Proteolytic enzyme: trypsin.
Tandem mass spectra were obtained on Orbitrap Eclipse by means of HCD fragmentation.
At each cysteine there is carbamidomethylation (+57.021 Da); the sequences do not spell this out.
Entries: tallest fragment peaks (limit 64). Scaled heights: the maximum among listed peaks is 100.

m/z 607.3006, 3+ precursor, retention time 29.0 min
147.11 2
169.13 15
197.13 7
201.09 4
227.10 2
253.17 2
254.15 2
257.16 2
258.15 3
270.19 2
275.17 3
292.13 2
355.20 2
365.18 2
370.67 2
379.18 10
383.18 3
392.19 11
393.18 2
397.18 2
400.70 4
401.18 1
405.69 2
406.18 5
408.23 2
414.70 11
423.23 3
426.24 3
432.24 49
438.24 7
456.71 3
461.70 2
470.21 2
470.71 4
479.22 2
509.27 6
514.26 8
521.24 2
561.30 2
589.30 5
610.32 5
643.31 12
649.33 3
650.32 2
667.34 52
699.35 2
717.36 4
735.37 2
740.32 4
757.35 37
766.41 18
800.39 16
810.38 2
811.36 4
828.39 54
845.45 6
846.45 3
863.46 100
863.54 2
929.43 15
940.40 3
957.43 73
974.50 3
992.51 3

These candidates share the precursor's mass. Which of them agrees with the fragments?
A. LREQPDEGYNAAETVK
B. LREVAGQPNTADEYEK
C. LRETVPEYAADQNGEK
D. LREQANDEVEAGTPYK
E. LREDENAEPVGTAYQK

It is E, LREDENAEPVGTAYQK. For the b and y ions, the match counts are 2 for A, 3 for B, 2 for C, 2 for D and 20 for E.

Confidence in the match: almost certain, 99%
Explained peaks: [(863.46, "y(8)"), (957.43, "b(8)"), (828.39, "b(7)"), (667.34, "y(6)"), (432.24, "y(8)²⁺"), (757.35, "b(6)"), (766.41, "y(7)"), (800.39, "a(7)"), (929.43, "a(8)"), (169.13, "internal PV-CO"), (643.31, "b(5)"), (414.70, "b(7)²⁺"), (379.18, "b(6)²⁺"), (514.26, "b(4)"), (438.24, "y(3)"), (197.13, "internal PV"), (845.45, "y(8)-H2O"), (509.27, "y(4)"), (406.18, "b(7)-NH3²⁺"), (589.30, "y(11)²⁺"), (610.32, "y(5)"), (201.09, "internal AE"), (470.71, "b(8)-NH3²⁺"), (811.36, "b(7)-NH3"), (740.32, "b(6)-NH3"), (275.17, "y(2)"), (974.50, "y(9)-H2O"), (940.40, "b(8)-NH3"), (426.24, "internal PVGTA"), (992.51, "y(9)"), (258.15, "y(2)-NH3"), (649.33, "y(6)-H2O"), (423.23, "y(8)-H2O²⁺"), (270.19, "b(2)"), (370.67, "b(6)-NH3²⁺"), (253.17, "b(2)-NH3"), (147.11, "y(1)"), (254.15, "internal PVG"), (292.13, "internal YQ"), (257.16, "y(2)-H2O"), (405.69, "b(7)-H2O²⁺"), (479.22, "b(8)²⁺"), (227.10, "internal EP"), (355.20, "internal PVGT"), (810.38, "b(7)-H2O"), (393.18, "internal GTAY"), (470.21, "b(8)-H2O²⁺"), (650.32, "y(6)-NH3"), (401.18, "internal RED")]